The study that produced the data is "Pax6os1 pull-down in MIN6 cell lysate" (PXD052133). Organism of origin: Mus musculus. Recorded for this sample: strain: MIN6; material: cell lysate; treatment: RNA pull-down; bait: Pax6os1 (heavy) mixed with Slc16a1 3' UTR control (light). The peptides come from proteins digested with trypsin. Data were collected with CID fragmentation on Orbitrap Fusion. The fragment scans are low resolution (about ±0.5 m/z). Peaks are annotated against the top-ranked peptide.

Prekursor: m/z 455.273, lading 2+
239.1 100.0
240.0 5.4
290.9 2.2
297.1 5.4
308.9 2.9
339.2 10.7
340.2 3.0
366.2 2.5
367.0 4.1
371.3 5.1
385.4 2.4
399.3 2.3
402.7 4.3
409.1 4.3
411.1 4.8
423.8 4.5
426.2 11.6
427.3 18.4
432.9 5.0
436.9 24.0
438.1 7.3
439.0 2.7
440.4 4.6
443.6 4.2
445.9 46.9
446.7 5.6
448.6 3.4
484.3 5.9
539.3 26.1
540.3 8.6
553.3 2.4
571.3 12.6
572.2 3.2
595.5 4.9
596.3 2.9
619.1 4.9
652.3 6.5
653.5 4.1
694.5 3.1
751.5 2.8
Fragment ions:
339.2 y3 +GPR[Label:13C(6)15N(4)]
426.2 y4 +S
539.3 y5 +L
652.3 y6 +L
751.5 y7 +V
427.3 y8++ +T
484.3 b5
571.3 b6 +S
409.1 y4-NH3
553.3 b6-H2O
445.9 parent-H2O++
540.3 y5 M+1
572.2 b6 M+1
Sequences that fit:
1. GTVLLSGPR[Label:13C(6)15N(4)]	99%
Bonds covered: 6 of 8
Species: Mus musculus